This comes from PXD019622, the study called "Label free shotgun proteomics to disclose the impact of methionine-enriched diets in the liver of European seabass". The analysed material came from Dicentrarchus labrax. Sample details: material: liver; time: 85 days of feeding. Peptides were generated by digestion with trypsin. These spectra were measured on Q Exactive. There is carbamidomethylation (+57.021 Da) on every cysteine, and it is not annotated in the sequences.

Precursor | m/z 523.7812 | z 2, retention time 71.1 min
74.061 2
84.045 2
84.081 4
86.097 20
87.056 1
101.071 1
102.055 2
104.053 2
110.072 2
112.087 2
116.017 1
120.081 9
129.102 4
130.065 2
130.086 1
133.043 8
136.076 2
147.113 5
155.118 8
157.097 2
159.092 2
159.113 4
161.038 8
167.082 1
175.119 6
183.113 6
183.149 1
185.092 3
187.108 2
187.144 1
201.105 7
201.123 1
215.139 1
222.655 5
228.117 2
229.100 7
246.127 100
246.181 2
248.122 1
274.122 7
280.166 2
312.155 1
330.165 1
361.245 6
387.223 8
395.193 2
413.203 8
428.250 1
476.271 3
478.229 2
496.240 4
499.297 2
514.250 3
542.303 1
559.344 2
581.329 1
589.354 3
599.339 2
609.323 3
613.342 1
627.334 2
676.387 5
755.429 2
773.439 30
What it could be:
1. CIPSLDTLK (almost certain)
Modifications: only the fixed ones; Molecular formula: C45H79N11O15S; Calculated mass: 1045.5478 Da; Mass error: +0.1 ppm; Intensity explained: 69%; Bond coverage: 6 of 8; From protein: 60 kDa heat shock protein, mitochondrial (hspd1, A0A8P4KN40); Taxon: Dicentrarchus labrax; Stretches of unproven order: C1-I2, T7-L8
Fragment ions:
mz,ion
246.127,a(2)
773.439,y(7)
86.097,imm L/I
413.203,int. PSLD
133.043,a(1)
387.223,y(7)++
274.122,b(2)
361.245,y(3)
183.113,int. SL-H2O
676.387,y(6)
147.113,y(1)
129.102,y(1)-H2O
84.081,imm K-NH3
514.250,int. PSLDT
476.271,y(4)
589.354,y(5)
185.092,int. PS
74.061,imm T
627.334,int. PSLDTL
755.429,y(7)-H2O
157.097,int. PS-CO
130.086,y(1)-NH3
187.144,int. TL-CO
330.165,int. LDT
215.139,int. TL
167.082,int. PS-H2O
201.123,int. SL
312.155,int. LDT-H2O